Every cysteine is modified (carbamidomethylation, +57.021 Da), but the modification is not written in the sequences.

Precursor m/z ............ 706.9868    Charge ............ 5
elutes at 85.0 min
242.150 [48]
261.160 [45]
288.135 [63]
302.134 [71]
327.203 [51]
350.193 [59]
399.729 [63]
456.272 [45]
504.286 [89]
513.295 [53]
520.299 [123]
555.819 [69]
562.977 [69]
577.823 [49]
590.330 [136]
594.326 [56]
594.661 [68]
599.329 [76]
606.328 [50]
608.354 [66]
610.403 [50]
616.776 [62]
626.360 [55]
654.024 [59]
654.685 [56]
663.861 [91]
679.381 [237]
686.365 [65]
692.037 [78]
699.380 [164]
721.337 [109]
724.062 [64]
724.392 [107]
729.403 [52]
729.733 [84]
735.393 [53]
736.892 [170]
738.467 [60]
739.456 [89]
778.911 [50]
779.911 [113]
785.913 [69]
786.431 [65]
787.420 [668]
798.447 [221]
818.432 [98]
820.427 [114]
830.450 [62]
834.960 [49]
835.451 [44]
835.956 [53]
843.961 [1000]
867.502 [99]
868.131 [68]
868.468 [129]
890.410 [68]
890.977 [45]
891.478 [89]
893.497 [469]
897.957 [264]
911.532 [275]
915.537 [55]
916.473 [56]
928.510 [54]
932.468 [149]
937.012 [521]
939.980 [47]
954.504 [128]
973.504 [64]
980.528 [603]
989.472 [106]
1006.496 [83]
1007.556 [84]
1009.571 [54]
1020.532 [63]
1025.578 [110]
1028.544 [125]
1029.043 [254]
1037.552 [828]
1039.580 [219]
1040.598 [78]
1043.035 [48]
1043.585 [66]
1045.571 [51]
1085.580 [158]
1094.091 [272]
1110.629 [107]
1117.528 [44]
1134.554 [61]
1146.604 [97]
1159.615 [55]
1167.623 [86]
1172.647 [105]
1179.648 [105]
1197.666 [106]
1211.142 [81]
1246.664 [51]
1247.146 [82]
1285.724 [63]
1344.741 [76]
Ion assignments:
  679.381 y11++
  736.892 y12++
  787.420 y13++
  843.961 y14++
  562.977 y14+++
  893.497 y15++
  937.012 y16++
  980.528 y17++
  654.024 y17+++
  1037.552 y18++
  692.037 y18+++
  1094.091 y19++
  729.733 y19+++
  1167.623 y20++
  1211.142 y21++
  1246.664 y22++
  302.134 b3
  699.380 b6
  350.193 b6++
  798.447 b7
  399.729 b7++
  911.532 b8
  456.272 b8++
  1039.580 b9
  520.299 b9++
  1110.629 b10
  555.819 b10++
  1197.666 b11
  599.329 b11++
  1344.741 b12
  729.403 b13++
  786.431 b14++
  778.911 y13-NH3++
  834.960 y14-H2O++
  835.451 y14-NH3++
  928.510 y16-NH3++
  1028.544 y18-H2O++
  1029.043 y18-NH3++
  1085.580 y19-NH3++
  1179.648 b11-H2O
  590.330 b11-H2O++
  663.861 b12-H2O++
  242.150 internal QL
  261.160 internal FL
  835.956 y14-NH3++ 13C
Candidate: TAEQLRVLQASFLNSSVLTDEELNRLRAQTK - 0.99
Elemental formula: C151H256N46O51
Theoretical neutral mass: 3529.8853 Da
Precursor mass error: +3.5 ppm
Bond coverage: 16 of 30
Organism: Homo sapiens

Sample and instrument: The material is from Homo sapiens. Experimental condition: strain: U2OS; treatment: untreated; time: 0 h; extract: His10-SUMO-2 conjugate purification (denaturing). Proteins were proteolysed with trypsin. Method used for fragmentation: HCD.